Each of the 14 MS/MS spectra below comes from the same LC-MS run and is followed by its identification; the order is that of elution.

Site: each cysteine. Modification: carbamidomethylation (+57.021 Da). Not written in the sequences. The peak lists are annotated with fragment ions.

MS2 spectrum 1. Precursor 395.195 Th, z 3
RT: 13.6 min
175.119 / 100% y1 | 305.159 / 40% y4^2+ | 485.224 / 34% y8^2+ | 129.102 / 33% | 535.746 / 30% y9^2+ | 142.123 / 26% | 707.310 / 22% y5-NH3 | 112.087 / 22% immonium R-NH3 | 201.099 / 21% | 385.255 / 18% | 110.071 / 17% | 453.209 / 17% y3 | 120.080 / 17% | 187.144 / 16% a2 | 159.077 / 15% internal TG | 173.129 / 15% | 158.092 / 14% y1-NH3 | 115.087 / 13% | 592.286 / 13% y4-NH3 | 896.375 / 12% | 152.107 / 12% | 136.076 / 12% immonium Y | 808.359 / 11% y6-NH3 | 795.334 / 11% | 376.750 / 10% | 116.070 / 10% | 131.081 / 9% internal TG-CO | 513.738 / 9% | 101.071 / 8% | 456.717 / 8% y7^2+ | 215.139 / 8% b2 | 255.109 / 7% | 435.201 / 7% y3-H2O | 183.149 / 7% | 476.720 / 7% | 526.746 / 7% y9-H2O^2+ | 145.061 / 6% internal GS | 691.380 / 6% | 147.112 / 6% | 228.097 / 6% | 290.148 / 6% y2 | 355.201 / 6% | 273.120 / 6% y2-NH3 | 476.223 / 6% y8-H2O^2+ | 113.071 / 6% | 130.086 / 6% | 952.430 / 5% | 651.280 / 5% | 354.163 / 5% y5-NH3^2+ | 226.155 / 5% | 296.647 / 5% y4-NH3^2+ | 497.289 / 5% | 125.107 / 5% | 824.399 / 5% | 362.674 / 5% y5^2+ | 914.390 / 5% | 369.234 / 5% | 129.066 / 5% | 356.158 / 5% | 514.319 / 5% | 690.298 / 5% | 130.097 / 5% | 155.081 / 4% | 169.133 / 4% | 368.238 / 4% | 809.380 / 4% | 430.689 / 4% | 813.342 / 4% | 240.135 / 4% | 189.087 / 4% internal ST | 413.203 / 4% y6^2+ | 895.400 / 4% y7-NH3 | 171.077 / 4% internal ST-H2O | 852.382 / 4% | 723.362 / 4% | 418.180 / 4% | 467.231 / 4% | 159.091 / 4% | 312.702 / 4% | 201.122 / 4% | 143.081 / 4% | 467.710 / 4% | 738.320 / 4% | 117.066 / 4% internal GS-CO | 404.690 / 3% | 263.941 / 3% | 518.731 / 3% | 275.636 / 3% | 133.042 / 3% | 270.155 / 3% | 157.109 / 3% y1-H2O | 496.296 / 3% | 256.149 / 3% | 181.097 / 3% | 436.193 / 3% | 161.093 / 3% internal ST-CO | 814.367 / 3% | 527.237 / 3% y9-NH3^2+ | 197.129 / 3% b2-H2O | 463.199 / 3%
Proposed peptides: {"LTGSTDRYDR": "99%"}
Cleavages seen: 9 of 9; Residues whose order the peaks leave open: none

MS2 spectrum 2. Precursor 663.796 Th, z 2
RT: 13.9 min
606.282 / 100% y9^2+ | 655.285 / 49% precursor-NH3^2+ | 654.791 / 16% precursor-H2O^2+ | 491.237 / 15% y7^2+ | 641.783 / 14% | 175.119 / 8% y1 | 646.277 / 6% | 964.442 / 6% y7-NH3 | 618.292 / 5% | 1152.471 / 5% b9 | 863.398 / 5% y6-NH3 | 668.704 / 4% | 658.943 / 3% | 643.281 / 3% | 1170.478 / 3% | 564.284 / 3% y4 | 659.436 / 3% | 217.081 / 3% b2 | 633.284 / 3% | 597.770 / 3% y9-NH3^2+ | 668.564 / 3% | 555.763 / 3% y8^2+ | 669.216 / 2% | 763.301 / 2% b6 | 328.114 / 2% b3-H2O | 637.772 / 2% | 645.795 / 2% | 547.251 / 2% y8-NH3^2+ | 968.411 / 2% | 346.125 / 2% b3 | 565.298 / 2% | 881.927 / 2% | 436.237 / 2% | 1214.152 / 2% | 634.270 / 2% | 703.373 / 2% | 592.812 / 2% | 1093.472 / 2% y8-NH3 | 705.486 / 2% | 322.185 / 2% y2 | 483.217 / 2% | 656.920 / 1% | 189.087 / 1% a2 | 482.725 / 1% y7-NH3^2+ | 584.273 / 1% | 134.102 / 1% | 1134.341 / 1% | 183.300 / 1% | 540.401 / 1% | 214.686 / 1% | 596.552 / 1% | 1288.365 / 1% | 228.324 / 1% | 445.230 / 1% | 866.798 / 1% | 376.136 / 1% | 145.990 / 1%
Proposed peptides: {"DTETCRQNFR": "99%"}
Cleavages seen: 6 of 9; Residues whose order the peaks leave open: T4-R6, Q7-N8

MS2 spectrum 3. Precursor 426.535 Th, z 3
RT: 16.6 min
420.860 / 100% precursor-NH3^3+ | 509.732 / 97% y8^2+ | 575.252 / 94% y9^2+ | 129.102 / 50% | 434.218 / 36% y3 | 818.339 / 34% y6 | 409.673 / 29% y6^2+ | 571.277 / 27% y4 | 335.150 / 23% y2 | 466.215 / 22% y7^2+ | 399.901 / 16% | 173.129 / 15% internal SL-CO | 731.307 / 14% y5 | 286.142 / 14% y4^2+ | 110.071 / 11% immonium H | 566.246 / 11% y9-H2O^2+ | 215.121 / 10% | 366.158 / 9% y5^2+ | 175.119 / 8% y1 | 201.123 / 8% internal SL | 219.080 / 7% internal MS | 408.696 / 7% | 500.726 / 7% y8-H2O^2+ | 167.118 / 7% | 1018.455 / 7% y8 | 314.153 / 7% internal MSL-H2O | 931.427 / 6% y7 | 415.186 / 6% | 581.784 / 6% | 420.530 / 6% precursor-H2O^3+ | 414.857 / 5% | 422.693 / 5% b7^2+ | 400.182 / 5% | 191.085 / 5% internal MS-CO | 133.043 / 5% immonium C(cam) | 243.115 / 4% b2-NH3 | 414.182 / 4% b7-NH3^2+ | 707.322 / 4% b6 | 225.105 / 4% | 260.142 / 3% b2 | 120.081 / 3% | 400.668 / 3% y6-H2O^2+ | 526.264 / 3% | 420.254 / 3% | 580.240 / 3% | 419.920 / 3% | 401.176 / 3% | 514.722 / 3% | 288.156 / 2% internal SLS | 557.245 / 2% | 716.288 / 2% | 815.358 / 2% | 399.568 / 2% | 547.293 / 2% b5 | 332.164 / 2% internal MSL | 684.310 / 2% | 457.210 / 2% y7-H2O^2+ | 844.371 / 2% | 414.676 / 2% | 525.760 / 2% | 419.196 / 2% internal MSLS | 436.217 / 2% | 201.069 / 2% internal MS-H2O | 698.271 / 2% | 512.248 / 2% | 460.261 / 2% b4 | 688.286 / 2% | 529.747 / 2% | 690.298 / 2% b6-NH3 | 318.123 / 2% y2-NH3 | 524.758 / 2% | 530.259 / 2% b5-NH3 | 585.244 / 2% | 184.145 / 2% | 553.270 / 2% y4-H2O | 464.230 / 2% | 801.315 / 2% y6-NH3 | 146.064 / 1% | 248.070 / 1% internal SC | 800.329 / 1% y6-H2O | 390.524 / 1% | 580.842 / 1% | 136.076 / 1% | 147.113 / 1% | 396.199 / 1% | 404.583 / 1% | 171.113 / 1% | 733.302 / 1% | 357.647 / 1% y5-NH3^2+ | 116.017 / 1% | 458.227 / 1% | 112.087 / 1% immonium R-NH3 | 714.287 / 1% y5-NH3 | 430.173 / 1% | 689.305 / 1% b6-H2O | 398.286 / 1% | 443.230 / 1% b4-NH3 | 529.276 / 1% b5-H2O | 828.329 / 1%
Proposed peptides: {"KMSLSCHVCR": "99%"}
Cleavages seen: 9 of 9; Residues whose order the peaks leave open: none

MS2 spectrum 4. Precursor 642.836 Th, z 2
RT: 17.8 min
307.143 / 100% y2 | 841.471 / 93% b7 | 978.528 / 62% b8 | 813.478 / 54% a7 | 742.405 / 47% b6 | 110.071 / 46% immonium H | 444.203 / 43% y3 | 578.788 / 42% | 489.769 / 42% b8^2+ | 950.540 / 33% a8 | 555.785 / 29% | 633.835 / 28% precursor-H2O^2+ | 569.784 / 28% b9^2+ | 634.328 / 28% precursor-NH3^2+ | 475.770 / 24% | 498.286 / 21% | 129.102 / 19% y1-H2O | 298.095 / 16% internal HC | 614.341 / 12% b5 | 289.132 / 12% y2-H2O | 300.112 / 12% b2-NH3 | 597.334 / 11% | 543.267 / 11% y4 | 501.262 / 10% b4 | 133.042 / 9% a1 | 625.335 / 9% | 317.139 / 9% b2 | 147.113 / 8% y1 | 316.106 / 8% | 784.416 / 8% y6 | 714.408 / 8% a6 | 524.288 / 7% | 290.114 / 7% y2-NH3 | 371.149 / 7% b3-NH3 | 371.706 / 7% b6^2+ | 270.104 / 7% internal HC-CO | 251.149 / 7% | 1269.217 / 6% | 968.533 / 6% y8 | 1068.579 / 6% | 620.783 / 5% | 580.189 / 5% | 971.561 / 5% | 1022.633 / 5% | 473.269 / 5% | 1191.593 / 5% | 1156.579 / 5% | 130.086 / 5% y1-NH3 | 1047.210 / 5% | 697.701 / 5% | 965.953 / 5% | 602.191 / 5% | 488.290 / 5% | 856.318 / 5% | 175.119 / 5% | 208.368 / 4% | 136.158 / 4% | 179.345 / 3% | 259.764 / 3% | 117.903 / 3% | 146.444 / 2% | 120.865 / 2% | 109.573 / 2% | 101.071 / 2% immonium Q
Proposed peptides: {"CRAILQVHCK": "99%"}
Cleavages seen: 7 of 9; Residues whose order the peaks leave open: C1-R2, A3-I4

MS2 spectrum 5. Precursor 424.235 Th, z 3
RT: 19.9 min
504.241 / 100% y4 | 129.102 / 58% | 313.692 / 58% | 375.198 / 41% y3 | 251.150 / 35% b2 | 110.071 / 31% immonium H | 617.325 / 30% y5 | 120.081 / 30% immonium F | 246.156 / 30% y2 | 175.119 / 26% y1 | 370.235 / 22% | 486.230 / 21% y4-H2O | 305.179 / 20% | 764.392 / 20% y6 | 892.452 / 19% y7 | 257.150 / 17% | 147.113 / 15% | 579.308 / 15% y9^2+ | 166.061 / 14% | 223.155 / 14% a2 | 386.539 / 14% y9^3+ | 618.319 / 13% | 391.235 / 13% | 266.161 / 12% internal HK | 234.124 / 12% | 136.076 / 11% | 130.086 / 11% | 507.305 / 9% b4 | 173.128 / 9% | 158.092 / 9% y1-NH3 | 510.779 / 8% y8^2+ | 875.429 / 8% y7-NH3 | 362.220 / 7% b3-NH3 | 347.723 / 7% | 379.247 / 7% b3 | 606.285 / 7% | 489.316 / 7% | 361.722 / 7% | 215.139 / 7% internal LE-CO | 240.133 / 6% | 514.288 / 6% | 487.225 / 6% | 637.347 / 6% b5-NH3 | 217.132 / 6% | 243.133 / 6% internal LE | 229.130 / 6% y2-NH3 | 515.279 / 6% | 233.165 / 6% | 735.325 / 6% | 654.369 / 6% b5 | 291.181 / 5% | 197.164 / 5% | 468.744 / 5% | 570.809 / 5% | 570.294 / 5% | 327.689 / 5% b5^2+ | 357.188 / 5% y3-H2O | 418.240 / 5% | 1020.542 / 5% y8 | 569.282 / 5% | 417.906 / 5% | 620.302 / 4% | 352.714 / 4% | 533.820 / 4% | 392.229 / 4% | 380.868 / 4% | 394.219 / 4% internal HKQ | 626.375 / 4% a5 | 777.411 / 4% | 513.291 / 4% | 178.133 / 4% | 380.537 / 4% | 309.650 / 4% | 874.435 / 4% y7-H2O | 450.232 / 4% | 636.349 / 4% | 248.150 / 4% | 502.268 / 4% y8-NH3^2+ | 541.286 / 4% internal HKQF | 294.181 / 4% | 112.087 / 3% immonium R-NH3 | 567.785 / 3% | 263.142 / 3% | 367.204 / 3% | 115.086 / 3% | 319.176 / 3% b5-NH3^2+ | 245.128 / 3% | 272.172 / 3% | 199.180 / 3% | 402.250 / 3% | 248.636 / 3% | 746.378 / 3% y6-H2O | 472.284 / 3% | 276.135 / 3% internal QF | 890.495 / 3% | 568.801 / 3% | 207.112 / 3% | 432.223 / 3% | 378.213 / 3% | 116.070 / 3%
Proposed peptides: {"LHKQFLEEAR": "99%"}
Cleavages seen: 9 of 9; Residues whose order the peaks leave open: none

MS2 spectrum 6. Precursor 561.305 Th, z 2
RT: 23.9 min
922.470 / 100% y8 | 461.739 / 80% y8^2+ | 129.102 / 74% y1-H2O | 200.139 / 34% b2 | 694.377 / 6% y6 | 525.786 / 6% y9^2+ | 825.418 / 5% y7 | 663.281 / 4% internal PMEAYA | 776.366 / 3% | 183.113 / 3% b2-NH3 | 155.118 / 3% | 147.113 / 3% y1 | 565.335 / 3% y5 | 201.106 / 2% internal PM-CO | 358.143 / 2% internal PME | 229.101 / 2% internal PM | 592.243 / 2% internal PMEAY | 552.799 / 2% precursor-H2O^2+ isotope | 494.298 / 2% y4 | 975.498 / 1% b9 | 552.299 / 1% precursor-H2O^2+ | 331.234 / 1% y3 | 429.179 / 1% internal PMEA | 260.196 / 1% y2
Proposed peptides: {"AKPMEAYALK": "99%"}
Cleavages seen: 9 of 9; Residues whose order the peaks leave open: none

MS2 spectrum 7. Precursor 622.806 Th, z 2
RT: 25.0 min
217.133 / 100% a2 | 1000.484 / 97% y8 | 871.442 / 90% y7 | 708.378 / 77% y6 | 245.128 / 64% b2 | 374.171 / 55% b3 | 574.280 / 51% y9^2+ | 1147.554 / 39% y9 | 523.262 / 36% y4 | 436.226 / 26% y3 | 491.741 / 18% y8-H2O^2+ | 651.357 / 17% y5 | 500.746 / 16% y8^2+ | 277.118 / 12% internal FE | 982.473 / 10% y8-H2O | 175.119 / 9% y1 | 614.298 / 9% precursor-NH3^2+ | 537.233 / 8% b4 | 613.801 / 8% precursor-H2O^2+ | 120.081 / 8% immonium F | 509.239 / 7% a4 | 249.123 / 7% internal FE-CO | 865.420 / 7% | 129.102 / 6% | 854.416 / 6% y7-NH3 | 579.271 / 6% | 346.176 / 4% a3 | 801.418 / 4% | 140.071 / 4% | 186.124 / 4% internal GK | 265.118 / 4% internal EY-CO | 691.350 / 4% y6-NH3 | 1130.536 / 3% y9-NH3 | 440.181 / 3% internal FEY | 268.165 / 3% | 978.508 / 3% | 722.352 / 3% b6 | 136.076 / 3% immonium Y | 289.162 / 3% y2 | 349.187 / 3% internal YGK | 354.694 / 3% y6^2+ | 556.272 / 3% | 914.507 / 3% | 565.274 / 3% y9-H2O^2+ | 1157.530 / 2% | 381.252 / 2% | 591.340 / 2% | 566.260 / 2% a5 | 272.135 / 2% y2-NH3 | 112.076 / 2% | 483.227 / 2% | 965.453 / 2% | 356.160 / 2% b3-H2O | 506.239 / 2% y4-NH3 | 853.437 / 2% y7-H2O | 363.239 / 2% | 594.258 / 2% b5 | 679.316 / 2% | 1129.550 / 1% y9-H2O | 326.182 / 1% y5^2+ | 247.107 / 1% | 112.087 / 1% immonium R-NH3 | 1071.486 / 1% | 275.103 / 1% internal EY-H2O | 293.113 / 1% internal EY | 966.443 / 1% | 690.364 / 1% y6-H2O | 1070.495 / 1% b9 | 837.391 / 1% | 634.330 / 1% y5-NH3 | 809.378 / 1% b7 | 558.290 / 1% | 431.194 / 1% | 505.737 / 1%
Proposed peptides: {"PFEYGKSFNR": "99%"}
Cleavages seen: 9 of 9; Residues whose order the peaks leave open: none

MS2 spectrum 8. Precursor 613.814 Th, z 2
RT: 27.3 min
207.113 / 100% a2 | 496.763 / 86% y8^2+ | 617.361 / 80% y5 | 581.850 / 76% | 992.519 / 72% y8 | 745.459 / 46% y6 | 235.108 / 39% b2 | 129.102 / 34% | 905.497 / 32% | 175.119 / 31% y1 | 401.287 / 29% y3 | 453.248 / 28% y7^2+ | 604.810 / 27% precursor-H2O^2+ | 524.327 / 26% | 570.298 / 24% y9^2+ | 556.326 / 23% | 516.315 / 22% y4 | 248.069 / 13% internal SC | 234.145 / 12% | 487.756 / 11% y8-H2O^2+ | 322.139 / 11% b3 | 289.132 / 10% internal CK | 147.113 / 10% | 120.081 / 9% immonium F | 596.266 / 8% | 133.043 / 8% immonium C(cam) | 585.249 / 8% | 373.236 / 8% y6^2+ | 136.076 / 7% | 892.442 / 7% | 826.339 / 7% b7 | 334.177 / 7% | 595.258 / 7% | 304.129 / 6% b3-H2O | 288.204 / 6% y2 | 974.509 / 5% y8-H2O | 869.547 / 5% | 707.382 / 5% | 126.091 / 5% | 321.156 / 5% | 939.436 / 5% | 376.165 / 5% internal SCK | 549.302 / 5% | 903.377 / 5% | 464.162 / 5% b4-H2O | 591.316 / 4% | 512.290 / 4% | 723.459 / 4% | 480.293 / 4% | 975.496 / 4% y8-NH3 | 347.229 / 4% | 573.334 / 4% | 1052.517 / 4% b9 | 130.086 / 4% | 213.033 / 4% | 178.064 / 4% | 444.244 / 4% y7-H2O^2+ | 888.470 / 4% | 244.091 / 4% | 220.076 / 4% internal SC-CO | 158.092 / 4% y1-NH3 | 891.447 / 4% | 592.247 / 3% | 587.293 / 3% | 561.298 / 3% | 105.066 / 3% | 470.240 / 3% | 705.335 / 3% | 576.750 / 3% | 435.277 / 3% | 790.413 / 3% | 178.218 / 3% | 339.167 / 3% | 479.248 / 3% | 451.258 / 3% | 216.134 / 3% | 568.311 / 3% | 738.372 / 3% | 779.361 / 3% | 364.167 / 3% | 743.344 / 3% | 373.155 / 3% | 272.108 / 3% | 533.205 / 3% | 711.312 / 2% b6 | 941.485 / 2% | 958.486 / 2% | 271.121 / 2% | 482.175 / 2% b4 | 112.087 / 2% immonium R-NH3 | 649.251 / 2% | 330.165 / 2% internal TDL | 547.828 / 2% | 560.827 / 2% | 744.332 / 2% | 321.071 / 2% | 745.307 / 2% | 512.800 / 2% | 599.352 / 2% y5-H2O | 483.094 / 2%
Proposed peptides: {"SFSCKTDLIR": "99%"}
Cleavages seen: 9 of 9; Residues whose order the peaks leave open: none

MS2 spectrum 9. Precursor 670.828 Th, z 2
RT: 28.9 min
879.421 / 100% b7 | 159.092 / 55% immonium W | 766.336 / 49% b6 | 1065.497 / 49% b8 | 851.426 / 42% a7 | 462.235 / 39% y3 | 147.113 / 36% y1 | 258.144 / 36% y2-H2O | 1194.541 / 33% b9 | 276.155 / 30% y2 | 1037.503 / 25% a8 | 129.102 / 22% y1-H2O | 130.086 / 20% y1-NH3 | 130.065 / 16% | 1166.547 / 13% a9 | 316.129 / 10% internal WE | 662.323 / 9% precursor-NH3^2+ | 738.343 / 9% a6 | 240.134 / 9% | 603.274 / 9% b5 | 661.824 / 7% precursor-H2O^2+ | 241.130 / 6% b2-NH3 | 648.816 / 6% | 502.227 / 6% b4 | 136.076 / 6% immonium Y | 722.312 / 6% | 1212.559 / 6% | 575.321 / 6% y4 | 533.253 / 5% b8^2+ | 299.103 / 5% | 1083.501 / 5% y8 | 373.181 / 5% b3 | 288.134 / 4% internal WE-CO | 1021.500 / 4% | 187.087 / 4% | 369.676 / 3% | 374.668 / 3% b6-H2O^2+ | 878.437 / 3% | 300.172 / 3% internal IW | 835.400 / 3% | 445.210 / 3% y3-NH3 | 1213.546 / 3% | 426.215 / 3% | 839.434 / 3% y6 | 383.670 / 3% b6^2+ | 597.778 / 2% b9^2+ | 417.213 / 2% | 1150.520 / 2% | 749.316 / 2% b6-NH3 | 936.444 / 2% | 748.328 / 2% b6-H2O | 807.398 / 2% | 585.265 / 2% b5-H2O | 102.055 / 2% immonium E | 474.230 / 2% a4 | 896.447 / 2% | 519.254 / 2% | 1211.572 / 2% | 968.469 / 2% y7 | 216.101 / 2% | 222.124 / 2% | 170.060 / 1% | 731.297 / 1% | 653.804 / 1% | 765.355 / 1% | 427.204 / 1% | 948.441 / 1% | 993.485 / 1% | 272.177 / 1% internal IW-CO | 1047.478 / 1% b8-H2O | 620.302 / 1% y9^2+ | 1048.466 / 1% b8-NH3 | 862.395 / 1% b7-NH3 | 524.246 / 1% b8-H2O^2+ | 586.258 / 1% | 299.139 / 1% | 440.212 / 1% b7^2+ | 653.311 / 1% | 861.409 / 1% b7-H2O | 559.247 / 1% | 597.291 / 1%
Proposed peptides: {"TRDETYIWEK": "99%"}
Cleavages seen: 9 of 9; Residues whose order the peaks leave open: none

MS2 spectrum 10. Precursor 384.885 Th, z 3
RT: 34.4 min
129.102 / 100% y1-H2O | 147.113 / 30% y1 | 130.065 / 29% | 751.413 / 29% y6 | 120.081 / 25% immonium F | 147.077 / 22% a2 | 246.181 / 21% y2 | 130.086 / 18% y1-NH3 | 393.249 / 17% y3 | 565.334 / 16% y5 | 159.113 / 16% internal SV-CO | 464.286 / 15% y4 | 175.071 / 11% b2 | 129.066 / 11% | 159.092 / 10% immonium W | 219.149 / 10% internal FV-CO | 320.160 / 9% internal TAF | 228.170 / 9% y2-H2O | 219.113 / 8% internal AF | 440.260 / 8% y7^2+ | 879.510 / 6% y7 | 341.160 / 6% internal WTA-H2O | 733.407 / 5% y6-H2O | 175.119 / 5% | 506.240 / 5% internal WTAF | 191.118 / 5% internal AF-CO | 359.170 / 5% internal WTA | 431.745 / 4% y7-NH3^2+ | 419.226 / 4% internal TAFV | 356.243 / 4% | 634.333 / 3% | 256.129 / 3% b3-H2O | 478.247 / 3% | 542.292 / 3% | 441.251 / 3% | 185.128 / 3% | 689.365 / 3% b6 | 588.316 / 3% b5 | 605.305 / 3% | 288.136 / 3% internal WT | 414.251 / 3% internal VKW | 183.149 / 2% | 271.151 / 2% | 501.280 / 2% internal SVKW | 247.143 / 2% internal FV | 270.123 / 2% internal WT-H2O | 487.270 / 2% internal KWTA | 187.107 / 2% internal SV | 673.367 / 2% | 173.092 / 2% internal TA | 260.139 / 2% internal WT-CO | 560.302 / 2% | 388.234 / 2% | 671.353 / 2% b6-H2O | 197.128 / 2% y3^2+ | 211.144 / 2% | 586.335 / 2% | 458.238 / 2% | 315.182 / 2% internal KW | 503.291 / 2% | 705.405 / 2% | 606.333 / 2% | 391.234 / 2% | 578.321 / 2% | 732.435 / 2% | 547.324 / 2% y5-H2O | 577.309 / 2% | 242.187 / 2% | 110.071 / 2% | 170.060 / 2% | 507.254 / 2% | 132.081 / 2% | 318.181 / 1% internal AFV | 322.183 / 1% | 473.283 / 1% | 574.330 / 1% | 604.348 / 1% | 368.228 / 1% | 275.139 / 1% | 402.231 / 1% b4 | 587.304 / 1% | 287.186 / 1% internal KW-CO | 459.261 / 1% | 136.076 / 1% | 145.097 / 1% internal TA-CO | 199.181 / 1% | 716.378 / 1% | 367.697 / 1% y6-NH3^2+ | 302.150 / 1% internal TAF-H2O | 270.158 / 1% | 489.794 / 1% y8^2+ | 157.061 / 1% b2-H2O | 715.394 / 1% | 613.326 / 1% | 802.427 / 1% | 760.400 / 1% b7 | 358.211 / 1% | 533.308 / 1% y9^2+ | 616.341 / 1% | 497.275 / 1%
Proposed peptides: {"SSVKWTAFVK": "99%"}
Cleavages seen: 9 of 9; Residues whose order the peaks leave open: none

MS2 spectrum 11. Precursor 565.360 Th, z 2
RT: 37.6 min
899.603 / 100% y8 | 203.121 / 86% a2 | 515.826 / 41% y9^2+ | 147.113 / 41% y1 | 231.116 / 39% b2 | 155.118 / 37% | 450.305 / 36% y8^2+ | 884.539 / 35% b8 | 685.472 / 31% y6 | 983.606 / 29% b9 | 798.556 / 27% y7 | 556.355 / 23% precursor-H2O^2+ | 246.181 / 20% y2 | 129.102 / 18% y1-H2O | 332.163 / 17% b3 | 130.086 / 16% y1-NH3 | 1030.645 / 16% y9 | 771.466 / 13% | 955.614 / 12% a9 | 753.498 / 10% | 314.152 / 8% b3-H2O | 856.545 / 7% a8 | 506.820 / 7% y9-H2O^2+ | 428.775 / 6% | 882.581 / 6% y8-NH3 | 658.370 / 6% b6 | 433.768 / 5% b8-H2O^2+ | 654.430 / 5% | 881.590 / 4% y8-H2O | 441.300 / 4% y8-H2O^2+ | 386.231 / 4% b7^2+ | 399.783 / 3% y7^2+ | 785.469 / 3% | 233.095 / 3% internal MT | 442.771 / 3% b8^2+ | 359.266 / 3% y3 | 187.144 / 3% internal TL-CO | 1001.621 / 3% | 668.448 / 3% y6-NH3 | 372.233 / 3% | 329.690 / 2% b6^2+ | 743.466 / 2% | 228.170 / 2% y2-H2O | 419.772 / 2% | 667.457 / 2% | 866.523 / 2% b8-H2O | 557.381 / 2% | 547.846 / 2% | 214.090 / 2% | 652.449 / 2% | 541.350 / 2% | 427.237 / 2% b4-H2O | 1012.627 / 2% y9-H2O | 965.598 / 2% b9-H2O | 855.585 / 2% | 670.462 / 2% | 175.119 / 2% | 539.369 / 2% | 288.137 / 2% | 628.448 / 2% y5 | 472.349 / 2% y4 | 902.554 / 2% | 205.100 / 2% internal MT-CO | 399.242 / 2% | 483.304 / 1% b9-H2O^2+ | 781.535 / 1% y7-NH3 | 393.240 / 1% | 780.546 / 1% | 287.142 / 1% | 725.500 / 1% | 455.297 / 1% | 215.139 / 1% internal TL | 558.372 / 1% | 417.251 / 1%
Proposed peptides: {"VMTLGRILVK": "99%"}
Cleavages seen: 9 of 9; Residues whose order the peaks leave open: none

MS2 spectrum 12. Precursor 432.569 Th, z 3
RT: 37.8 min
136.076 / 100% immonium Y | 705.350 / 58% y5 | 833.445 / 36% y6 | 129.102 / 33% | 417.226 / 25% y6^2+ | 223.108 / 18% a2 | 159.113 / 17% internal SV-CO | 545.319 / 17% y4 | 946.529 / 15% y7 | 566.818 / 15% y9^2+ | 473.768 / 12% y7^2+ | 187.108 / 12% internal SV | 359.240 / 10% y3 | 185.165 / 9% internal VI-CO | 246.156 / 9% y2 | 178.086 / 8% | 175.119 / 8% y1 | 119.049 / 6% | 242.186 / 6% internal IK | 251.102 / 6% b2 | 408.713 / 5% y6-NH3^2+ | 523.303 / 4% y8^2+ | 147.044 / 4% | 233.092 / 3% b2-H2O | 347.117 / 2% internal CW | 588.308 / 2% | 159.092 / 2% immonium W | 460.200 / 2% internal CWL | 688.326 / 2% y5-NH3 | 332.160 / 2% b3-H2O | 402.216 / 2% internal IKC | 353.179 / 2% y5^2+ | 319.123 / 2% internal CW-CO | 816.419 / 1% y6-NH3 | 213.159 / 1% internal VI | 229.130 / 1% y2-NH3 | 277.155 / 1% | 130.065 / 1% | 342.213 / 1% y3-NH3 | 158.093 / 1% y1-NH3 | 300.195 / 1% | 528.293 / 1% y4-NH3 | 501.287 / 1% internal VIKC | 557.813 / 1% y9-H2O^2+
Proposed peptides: {"YSVIKCWLAR": "99%"}
Cleavages seen: 9 of 9; Residues whose order the peaks leave open: none

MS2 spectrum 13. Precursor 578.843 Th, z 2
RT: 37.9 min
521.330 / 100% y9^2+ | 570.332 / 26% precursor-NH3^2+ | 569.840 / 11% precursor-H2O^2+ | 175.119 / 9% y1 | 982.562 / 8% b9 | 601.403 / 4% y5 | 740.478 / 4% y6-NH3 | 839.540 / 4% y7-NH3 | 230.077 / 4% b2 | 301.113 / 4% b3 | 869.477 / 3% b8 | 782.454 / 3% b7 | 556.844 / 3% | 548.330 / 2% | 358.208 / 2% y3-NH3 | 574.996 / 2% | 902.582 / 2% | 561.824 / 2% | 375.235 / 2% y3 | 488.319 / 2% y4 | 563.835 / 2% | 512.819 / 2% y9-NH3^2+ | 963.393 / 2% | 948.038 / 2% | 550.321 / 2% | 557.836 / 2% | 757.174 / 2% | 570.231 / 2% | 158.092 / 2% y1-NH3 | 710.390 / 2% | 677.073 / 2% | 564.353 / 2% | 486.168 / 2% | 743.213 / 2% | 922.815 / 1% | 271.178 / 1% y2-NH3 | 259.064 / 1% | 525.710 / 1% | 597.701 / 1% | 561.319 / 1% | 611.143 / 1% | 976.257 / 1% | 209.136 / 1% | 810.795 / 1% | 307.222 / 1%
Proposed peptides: {"DNAVRLLSLR": "99%"}
Cleavages seen: 8 of 9; Residues whose order the peaks leave open: V4-R5

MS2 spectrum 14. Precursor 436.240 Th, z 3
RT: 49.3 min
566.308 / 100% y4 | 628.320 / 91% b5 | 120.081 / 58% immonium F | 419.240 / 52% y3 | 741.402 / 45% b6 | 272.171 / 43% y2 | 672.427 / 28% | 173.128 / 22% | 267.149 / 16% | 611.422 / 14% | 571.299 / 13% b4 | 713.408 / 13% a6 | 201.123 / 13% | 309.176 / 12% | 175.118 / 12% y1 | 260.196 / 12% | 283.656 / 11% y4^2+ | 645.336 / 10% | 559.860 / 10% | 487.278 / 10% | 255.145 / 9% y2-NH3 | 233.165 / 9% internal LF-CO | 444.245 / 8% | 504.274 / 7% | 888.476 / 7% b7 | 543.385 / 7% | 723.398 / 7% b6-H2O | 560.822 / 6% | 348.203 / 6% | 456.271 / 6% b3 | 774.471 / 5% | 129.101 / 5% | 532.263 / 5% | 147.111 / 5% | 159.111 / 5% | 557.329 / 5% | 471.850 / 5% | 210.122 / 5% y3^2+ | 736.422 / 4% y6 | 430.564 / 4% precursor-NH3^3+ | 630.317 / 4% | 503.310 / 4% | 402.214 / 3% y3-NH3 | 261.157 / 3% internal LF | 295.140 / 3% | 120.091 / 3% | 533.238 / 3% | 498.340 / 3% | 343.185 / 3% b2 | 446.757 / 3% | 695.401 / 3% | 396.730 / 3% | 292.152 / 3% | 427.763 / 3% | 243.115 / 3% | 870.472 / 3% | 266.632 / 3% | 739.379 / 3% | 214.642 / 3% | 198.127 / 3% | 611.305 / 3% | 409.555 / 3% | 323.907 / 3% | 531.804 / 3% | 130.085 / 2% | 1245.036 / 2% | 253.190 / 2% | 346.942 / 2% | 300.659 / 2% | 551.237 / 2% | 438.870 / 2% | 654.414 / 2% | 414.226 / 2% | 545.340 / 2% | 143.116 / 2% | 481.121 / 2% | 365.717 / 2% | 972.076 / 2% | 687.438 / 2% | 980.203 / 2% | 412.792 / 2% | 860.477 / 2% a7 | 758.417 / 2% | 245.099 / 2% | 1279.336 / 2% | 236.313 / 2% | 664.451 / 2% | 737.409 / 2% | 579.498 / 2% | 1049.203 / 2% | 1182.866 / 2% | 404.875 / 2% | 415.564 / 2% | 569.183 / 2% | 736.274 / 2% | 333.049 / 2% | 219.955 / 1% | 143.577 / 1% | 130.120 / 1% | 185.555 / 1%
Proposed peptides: {"RWLDGLFFPR": "99%"}
Cleavages seen: 8 of 9; Residues whose order the peaks leave open: R1-W2

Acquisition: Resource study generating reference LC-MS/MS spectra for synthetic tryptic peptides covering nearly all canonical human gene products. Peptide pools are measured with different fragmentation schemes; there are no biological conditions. Sample details: run type: standard. Fragmentation mode: HCD. Source: synthetic peptides.